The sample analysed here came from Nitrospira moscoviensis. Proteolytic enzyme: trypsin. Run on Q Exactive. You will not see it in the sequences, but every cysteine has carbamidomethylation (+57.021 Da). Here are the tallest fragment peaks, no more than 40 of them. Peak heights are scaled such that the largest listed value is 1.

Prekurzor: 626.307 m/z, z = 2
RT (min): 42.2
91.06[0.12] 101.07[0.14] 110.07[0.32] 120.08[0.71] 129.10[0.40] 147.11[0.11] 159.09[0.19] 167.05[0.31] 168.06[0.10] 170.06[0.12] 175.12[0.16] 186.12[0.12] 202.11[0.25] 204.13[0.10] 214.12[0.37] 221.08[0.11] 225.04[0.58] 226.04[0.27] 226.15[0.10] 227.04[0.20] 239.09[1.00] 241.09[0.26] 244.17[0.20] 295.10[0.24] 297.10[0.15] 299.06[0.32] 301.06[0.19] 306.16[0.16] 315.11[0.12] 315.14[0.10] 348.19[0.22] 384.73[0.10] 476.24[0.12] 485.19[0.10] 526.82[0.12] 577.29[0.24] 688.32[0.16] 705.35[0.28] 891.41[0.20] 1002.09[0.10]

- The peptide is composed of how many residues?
  Residues: 12.

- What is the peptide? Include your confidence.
  GGVFWQTQGSGK
Probability: 0.99

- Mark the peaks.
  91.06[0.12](n/a) 101.07[0.14](Imm-Q) 110.07[0.32](n/a) 120.08[0.71](Imm-F) 129.10[0.40](y1-H2O) 147.11[0.11](y1) 159.09[0.19](Imm-W) 167.05[0.31](n/a) 168.06[0.10](n/a) 170.06[0.12](n/a) 175.12[0.16](n/a) 186.12[0.12](a3) 202.11[0.25](n/a) 204.13[0.10](y2) 214.12[0.37](b3) 221.08[0.11](n/a) 225.04[0.58](n/a) 226.04[0.27](n/a) 226.15[0.10](n/a) 227.04[0.20](n/a) 239.09[1.00](n/a) 241.09[0.26](n/a) 244.17[0.20](n/a) 295.10[0.24](n/a) 297.10[0.15](n/a) 299.06[0.32](n/a) 301.06[0.19](n/a) 306.16[0.16](n/a) 315.11[0.12](n/a) 315.14[0.10](n/a) 348.19[0.22](y4) 384.73[0.10](n/a) 476.24[0.12](y5) 485.19[0.10](n/a) 526.82[0.12](n/a) 577.29[0.24](y6) 688.32[0.16](y7-NH3) 705.35[0.28](y7) 891.41[0.20](n/a) 1002.09[0.10](n/a)

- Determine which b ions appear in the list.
  b3.

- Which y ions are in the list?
  y1, y2, y4, y5, y6 and y7.

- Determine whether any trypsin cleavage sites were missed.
  It has none.